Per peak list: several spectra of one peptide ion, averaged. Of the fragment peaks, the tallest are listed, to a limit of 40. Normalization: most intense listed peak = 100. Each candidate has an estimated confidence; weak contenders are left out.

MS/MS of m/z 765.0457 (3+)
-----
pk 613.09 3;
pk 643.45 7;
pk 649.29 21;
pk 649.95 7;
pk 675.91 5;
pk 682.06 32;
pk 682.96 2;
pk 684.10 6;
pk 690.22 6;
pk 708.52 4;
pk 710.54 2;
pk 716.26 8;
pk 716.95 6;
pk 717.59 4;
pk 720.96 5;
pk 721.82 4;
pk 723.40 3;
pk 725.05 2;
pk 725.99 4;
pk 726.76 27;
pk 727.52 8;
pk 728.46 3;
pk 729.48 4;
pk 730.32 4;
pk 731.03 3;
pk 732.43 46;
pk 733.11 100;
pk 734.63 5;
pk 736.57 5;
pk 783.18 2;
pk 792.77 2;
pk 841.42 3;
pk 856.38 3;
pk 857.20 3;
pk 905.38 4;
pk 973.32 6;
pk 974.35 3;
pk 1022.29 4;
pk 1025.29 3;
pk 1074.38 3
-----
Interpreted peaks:
732.43  p-H3PO4 3+
682.06  y16 3+
726.76  y11 2+
649.29  y16-H3PO4 3+ or y15 3+
716.26  b17 3+
1025.29  b17-H3PO4 2+
841.42  b7
Likeliest peptide: SYPHKDIIRPS[Phospho]EEEKEKK
Confidence in the match: good
Formula: C97H158N27O35P | Monoisotopic mass: 2292.1151 Da | Matched intensity: 38%

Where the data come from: In terms of species, the sample is from Plasmodium falciparum. Peptides were fragmented with CID. MS2 resolution: low (0.5 m/z tolerance).